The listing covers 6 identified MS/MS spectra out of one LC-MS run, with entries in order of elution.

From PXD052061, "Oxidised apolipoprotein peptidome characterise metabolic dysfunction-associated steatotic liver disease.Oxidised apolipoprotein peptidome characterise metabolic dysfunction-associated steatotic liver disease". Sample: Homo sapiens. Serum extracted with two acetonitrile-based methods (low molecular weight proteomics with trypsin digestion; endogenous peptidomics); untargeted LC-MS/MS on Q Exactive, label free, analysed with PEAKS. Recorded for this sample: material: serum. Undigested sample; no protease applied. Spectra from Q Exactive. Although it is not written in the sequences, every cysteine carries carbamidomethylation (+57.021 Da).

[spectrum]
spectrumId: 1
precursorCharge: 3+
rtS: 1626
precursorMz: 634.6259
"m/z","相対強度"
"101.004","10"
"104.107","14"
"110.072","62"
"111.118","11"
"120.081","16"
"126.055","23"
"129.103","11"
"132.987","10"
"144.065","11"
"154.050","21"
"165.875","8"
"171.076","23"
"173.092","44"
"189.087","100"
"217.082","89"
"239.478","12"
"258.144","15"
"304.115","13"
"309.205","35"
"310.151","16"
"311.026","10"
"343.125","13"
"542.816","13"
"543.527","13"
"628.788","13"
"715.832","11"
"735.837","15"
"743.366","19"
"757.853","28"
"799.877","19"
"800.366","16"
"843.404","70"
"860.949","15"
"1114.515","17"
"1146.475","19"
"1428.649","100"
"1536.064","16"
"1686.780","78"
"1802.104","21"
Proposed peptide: SESGIFTNTKESSSHHPG
Posterior probability: 0.90
Other candidates: none found
Annotation:
1428.649 → y13
189.087 → a2
217.082 → b2
843.404 → y16++
110.072 → Imm-H
173.092 → y2
799.877 → y15++
120.081 → Imm-F
310.151 → y3
258.144 → int(KE)
343.125 → b4-H2O
304.115 → b3

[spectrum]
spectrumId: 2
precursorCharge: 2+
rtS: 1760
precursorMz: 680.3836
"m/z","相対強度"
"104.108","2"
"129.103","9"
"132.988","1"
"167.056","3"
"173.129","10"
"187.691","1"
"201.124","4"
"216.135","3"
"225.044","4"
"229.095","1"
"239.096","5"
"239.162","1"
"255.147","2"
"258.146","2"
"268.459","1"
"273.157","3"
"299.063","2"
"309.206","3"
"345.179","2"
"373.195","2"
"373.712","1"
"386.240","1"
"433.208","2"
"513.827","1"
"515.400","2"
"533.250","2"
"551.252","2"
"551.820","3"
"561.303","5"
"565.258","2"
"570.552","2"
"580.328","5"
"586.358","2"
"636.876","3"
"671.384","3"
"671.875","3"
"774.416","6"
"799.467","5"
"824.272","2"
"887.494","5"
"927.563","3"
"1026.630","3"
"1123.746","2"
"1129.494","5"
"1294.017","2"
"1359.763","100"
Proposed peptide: SLGSKINVKVGGNS
Posterior probability: 0.99
Other candidates: none found
Annotation:
1359.763 → precursor
173.129 → a2
774.416 → y8
799.467 → b8
887.494 → y9
561.303 → y6
580.328 → y12++
201.124 → b2
671.875 → precursor-NH3++
927.563 → b9
636.876 → y13++
1026.630 → b10
551.820 → y11++
273.157 → int(GSK)
671.384 → precursor-H2O++
258.146 → b3
586.358 → b6
255.147 → int(GSK-H2O)
345.179 → b4
433.208 → y5
386.240 → int(LGSK)
513.827 → b10++
229.095 → int(GGN)

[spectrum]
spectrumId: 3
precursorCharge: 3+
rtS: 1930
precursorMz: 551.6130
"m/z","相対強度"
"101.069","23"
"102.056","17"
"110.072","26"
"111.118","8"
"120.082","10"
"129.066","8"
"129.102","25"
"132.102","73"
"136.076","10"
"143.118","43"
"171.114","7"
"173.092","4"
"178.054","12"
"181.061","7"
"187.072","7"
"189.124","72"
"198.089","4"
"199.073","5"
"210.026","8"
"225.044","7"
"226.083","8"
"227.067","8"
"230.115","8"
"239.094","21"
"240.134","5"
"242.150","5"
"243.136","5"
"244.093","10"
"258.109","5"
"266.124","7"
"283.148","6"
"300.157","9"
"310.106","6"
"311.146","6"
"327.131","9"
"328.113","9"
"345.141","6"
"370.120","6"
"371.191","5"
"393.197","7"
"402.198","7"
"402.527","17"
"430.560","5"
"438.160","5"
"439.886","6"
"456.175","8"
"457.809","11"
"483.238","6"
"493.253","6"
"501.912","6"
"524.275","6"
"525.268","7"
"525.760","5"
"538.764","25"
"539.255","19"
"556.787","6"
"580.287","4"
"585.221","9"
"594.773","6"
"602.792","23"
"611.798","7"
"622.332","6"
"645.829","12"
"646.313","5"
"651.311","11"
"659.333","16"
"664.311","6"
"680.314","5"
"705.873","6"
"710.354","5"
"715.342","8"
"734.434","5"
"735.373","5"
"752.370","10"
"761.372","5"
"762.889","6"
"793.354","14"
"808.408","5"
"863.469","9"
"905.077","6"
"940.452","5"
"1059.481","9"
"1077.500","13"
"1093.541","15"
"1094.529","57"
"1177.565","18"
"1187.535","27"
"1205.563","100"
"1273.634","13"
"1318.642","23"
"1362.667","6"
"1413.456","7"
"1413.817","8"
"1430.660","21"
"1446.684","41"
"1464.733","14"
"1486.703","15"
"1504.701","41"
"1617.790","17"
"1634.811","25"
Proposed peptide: QDTQEKLNHQLEGL
Posterior probability: 0.99
Other candidates: none found
Annotation:
1205.563 → b10-NH3
132.102 → y1
189.124 → y2
1094.529 → b9
1504.701 → b13-NH3
110.072 → Imm-H
538.764 → b9-H2O++
101.069 → a1
602.792 → b10-H2O++
1318.642 → b11-NH3
539.255 → b9-NH3++
102.056 → Imm-E
659.333 → b11-H2O++
1077.500 → b9-NH3
244.093 → b2
752.370 → b13-H2O++
327.131 → b3-H2O
328.113 → b3-NH3
300.157 → y3-H2O
585.221 → b5-NH3
226.083 → b2-H2O
456.175 → b4-NH3
230.115 → int(TQ)
227.067 → b2-NH3
187.072 → int(EG)
611.798 → b10++
171.114 → y2-H2O
266.124 → int(HQ)
493.253 → int(LNHQ)
345.141 → b3
762.889 → y13++
940.452 → b8-NH3
243.136 → int(LE)
761.372 → b13++
371.191 → int(QLE)
242.150 → int(QL)
258.109 → int(QE)

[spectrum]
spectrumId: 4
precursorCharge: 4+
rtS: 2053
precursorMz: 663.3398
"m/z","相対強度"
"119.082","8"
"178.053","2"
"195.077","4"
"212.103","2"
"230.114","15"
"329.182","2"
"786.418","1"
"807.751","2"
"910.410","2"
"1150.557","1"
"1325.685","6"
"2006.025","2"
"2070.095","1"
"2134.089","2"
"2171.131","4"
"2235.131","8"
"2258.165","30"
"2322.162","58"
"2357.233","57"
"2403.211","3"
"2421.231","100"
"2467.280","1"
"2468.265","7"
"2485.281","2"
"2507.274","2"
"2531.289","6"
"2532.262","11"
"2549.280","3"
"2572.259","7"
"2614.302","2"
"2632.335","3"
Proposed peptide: TQVSTQAEQLRRQLTPYAQRM(ox)E
Posterior probability: 0.90
Other candidates: none found
Annotation:
2421.231 → y20
2322.162 → y19
2357.233 → y20-CH4SO
2258.165 → y19-CH4SO
230.114 → b2
2532.262 → y21-NH3
2235.131 → y18
2531.289 → y21-H2O
2171.131 → y18-CH4SO
2549.280 → y21
2403.211 → y20-H2O
2134.089 → y17
2485.281 → b21-H2O
807.751 → y20+++
2006.025 → y16
329.182 → b3
910.410 → y7
212.103 → b2-H2O
2070.095 → y17-CH4SO

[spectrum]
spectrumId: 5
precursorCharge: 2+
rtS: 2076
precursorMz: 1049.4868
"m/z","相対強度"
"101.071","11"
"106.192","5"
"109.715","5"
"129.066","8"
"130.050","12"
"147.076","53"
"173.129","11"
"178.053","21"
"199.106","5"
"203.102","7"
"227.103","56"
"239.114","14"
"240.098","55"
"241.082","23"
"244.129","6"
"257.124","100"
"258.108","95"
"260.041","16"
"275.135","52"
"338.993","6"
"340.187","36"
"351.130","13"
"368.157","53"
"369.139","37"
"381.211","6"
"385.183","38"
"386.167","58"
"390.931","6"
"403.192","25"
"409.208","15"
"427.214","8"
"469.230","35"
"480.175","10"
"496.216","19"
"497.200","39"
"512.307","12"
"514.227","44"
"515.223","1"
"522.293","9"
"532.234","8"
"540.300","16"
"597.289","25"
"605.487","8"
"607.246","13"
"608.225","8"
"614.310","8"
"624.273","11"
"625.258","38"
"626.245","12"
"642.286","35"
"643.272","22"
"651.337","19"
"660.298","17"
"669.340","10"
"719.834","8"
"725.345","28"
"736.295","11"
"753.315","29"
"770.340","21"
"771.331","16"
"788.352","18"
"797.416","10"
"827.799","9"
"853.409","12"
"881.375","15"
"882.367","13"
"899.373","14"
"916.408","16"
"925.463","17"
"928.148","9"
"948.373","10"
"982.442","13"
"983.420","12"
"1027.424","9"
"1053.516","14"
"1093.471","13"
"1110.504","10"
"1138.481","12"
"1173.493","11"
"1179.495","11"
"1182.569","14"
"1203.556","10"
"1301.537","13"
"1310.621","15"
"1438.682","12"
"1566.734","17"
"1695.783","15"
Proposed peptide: SLPELEQQQEQQQEQQQ
Posterior probability: 0.99
Other candidates: none found
Annotation:
257.124 → y2-H2O
258.108 → y2-NH3
386.167 → y3-NH3
227.103 → int(PE)
147.076 → y1
275.135 → y2
514.227 → y4-H2O
385.183 → y3-H2O
340.187 → int(LPE)
642.286 → y5-H2O
469.230 → int(PELE)
725.345 → int(PELEQQ)
597.289 → int(PELEQ)
403.192 → y3
643.272 → y5-NH3
770.340 → y6-H2O
651.337 → b6-H2O
788.352 → y6
660.298 → y5
925.463 → b8
1566.734 → b13
771.331 → y6-NH3
916.408 → y7
540.300 → b5
1310.621 → b11
1695.783 → b14
409.208 → b4-H2O
1182.569 → b10
899.373 → y7-NH3
1053.516 → b9
1438.682 → b12
130.050 → y1-NH3
512.307 → a5
173.129 → a2
101.071 → Imm-Q
1173.493 → y9
669.340 → b6
797.416 → b7
522.293 → b5-H2O
532.234 → y4
427.214 → b4
129.066 → y1-H2O
199.106 → int(PE-CO)

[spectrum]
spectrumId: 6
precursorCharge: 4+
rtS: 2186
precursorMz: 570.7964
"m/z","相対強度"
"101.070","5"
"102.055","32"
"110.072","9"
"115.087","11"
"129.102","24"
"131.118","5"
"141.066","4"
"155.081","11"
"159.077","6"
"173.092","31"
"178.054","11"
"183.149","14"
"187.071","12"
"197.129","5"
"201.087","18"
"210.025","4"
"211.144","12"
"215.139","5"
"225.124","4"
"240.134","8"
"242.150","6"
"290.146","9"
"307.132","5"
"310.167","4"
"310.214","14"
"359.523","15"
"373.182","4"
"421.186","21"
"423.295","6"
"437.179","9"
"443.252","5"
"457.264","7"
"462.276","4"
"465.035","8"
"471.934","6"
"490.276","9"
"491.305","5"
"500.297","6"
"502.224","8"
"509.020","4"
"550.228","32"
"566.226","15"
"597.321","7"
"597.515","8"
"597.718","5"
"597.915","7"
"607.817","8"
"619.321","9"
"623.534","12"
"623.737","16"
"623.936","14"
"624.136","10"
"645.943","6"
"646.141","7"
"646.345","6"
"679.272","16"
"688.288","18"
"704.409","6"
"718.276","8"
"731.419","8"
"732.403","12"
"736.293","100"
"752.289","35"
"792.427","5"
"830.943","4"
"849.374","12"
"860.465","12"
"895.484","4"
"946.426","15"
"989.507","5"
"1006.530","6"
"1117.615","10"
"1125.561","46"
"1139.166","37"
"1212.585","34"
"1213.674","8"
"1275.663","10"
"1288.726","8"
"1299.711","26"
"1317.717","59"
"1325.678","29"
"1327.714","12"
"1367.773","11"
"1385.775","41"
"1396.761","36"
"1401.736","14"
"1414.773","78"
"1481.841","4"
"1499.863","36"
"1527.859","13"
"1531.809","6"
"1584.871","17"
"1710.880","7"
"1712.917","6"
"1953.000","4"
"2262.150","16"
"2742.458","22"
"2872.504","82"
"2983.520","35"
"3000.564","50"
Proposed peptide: QKLHELQEKLSPLGEEMRD
Posterior probability: 0.90
Other candidates: none found
Annotation:
736.293 → y6
1414.773 → b12-NH3
1317.717 → b11-NH3
550.228 → y4
102.055 → Imm-E
421.186 → y3
1584.871 → b14-NH3
679.272 → y5
946.426 → y8
1527.859 → b13-NH3
860.465 → b7-NH3
849.374 → y7
732.403 → b6-NH3
619.321 → b5-NH3
290.146 → y2
110.072 → Imm-H
490.276 → b4-NH3
731.419 → b6-H2O
240.134 → b2-NH3
718.276 → y6-H2O
1712.917 → b15-H2O
1006.530 → b8
989.507 → b8-NH3
101.070 → a1